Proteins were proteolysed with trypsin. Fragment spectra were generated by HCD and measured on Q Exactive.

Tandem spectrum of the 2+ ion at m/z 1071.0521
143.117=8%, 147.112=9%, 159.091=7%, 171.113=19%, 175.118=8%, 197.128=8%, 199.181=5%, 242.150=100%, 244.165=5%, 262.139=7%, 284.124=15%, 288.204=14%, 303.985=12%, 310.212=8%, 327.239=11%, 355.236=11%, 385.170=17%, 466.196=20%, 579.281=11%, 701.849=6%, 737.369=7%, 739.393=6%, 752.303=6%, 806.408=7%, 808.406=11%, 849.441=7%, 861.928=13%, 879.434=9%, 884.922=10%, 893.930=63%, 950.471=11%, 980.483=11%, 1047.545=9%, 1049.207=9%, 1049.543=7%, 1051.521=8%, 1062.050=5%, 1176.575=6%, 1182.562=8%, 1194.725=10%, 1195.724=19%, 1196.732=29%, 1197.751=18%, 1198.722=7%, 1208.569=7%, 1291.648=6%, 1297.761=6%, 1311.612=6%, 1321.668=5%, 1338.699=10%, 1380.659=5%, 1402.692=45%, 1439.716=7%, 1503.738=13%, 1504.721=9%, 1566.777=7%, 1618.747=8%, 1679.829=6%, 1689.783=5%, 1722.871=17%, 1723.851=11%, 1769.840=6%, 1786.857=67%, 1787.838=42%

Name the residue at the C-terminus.
Residue: lysine (K).

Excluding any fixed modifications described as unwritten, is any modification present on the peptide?
Yes, namely oxidation on M18.

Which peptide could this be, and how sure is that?
- GIALPADTPEELQNIIGM[+15.9949]DK | 0.90

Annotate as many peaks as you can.
143.117,a2
147.112,y1
171.113,b2
242.150,b3
262.139,y2
284.124,internal PAD
327.239,a4
355.236,b4
385.170,internal PADT
466.196,y4
579.281,y5
701.849,y12^2
739.393,b8
806.408,y7
861.928,y16-CH4SO^2
884.922,y16-H2O^2
893.930,y16^2
950.471,y17^2
1047.545,y9
1062.050,parent-H2O^2
1176.575,y10
1402.692,y12
1503.738,y13
1618.747,y14
1689.783,y15
1769.840,y16-NH3
1786.857,y16